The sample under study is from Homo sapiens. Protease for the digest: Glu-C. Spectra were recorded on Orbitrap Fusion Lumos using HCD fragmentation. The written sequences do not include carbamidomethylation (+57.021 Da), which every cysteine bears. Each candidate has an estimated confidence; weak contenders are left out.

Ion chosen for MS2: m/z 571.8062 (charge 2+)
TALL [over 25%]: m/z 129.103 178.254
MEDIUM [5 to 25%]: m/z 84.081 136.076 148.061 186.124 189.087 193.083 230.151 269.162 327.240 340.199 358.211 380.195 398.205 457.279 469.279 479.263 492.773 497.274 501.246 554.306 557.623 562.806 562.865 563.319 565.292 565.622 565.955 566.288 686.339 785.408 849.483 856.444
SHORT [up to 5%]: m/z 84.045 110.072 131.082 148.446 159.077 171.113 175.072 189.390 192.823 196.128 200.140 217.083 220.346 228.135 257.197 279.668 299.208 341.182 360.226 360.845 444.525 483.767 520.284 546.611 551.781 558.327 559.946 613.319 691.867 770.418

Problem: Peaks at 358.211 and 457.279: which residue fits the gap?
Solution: The residue mass of valine (V) is 99.068, which matches the gap of 99.068.

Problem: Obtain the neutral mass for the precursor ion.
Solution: 1141.598 Da, which is the difference m/z − 1.00728 multiplied by 2.

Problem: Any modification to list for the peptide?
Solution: Negative.

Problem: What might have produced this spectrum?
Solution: {"GTKAVTKYTSS": 0.99}

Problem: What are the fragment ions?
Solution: 84.081 is imm(K-NH3), 131.082 is a2, 136.076 is imm(Y), 159.077 is b2, 175.072 is y2-H2O, 193.083 is y2, 269.162 is b3-H2O, 279.668 is b6^2, 299.208 is KAV internal, 340.199 is b4-H2O, 341.182 is b4-NH3, 358.211 is b4, 457.279 is b5, 483.767 is y9-H2O^2, 492.773 is y9^2, 558.327 is b6, 562.806 is precursor-H2O^2, 686.339 is y6, 785.408 is y7, 849.483 is b8, 856.444 is y8

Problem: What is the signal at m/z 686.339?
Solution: Peak m/z 686.339 -> y6: the last 6 residues (TKYTSS), charge 1+.

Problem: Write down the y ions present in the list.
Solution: y2, y6, y7, y8 and y9.

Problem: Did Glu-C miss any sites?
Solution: Missed cleavages: none.

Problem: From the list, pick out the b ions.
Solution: b2, b4, b5, b6 and b8.